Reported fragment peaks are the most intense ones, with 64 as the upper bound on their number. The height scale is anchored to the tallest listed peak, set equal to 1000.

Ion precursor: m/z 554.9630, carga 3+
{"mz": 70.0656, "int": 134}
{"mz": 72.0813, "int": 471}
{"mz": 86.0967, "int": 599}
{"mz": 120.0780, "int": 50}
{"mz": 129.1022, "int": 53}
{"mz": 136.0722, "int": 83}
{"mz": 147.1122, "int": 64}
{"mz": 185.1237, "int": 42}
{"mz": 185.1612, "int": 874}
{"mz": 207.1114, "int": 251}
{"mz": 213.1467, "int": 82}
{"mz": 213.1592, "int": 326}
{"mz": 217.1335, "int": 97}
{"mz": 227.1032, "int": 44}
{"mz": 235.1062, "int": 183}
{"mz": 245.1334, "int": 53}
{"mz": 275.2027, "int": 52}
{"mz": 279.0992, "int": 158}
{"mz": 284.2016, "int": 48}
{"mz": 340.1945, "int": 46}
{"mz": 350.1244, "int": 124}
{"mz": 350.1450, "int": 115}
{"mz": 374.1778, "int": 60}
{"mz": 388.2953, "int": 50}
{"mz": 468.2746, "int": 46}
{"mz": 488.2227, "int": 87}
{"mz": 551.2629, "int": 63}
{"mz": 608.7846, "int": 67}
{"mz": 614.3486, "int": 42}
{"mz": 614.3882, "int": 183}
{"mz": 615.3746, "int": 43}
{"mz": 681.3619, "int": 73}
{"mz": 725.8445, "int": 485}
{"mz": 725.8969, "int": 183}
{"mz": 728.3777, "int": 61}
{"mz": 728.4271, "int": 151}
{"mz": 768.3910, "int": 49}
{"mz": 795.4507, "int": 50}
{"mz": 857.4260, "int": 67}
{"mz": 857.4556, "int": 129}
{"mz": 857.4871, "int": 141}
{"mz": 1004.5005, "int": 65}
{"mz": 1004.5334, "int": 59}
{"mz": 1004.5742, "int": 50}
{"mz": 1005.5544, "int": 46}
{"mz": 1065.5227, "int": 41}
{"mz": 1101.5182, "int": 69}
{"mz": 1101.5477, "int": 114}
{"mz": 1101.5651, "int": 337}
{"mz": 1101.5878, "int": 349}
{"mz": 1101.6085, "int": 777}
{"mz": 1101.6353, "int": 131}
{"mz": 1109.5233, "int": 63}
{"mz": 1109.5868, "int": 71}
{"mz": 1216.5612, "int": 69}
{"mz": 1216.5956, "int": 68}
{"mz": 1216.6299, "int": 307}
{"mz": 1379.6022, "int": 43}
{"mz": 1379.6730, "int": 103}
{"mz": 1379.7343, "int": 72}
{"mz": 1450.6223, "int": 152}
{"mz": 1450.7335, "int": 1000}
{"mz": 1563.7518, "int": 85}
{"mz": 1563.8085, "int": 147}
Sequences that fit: {"VIAYDPFENPELKK": "99%"}
Elemental formula: C78H119N17O23
Calculated monoisotopic mass: 1661.8665 Da
Mass error: +0.4 ppm
Matched intensity: 63%
Backbone bonds with an ion: 12 of 13
From protein: (R)-2-hydroxyisocaproate dehydrogenase (Lreu_1692, A5VM57)
Taxon: Limosilactobacillus reuteri
Neutral mass: 1661.867 Da
Stretches of unproven order: P10-E11
Peak annotations:
{"mz": 70.0656, "int": 134} [immonium P]
{"mz": 72.0813, "int": 471} [immonium V]
{"mz": 86.0967, "int": 599} [immonium L/I]
{"mz": 120.0780, "int": 50} [immonium F]
{"mz": 129.1022, "int": 53} [y1-H2O]
{"mz": 136.0722, "int": 83} [?]
{"mz": 147.1122, "int": 64} [y1]
{"mz": 185.1237, "int": 42} [?]
{"mz": 185.1612, "int": 874} [a2]
{"mz": 207.1114, "int": 251} [internal-AY-CO]
{"mz": 213.1467, "int": 82} [?]
{"mz": 213.1592, "int": 326} [b2]
{"mz": 217.1335, "int": 97} [?]
{"mz": 227.1032, "int": 44} [internal-PE]
{"mz": 235.1062, "int": 183} [internal-AY]
{"mz": 245.1334, "int": 53} [?]
{"mz": 275.2027, "int": 52} [y2]
{"mz": 279.0992, "int": 158} [internal-YD]
{"mz": 284.2016, "int": 48} [b3]
{"mz": 340.1945, "int": 46} [?]
{"mz": 350.1244, "int": 124} [?]
{"mz": 350.1450, "int": 115} [?]
{"mz": 374.1778, "int": 60} [?]
{"mz": 388.2953, "int": 50} [y3]
{"mz": 468.2746, "int": 46} [internal-PELK]
{"mz": 488.2227, "int": 87} [?]
{"mz": 551.2629, "int": 63} [?]
{"mz": 608.7846, "int": 67} [?]
{"mz": 614.3486, "int": 42} [?]
{"mz": 614.3882, "int": 183} [y5]
{"mz": 615.3746, "int": 43} [?]
{"mz": 681.3619, "int": 73} [y11-H2O^2]
{"mz": 725.8445, "int": 485} [y12^2]
{"mz": 725.8969, "int": 183} [?]
{"mz": 728.3777, "int": 61} [?]
{"mz": 728.4271, "int": 151} [y6]
{"mz": 768.3910, "int": 49} [?]
{"mz": 795.4507, "int": 50} [?]
{"mz": 857.4260, "int": 67} [?]
{"mz": 857.4556, "int": 129} [?]
{"mz": 857.4871, "int": 141} [y7]
{"mz": 1004.5005, "int": 65} [?]
{"mz": 1004.5334, "int": 59} [y8]
{"mz": 1004.5742, "int": 50} [?]
{"mz": 1005.5544, "int": 46} [?]
{"mz": 1065.5227, "int": 41} [?]
{"mz": 1101.5182, "int": 69} [?]
{"mz": 1101.5477, "int": 114} [?]
{"mz": 1101.5651, "int": 337} [?]
{"mz": 1101.5878, "int": 349} [y9]
{"mz": 1101.6085, "int": 777} [?]
{"mz": 1101.6353, "int": 131} [?]
{"mz": 1109.5233, "int": 63} [?]
{"mz": 1109.5868, "int": 71} [?]
{"mz": 1216.5612, "int": 69} [?]
{"mz": 1216.5956, "int": 68} [?]
{"mz": 1216.6299, "int": 307} [y10]
{"mz": 1379.6022, "int": 43} [?]
{"mz": 1379.6730, "int": 103} [y11]
{"mz": 1379.7343, "int": 72} [?]
{"mz": 1450.6223, "int": 152} [?]
{"mz": 1450.7335, "int": 1000} [y12]
{"mz": 1563.7518, "int": 85} [?]
{"mz": 1563.8085, "int": 147} [y13]

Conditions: Cells removed by repeated centrifugation and 0.45 µm filtration; vesicles pelleted by ultracentrifugation. Pellets lysed by pressure in n-propanol/ammonium bicarbonate; pressure-cycling trypsin digestion; C18 nano-LC 180 min gradient, TripleTOF 5600 data-dependent MS/MS. Sample conditions: organism: Lactobacillus reuteri; strain: ATCC 23272; material: cell pellet; time: 60 h growth; medium: MRS broth, anaerobic. Protein digestion was performed with trypsin. Run on TripleTOF 5600.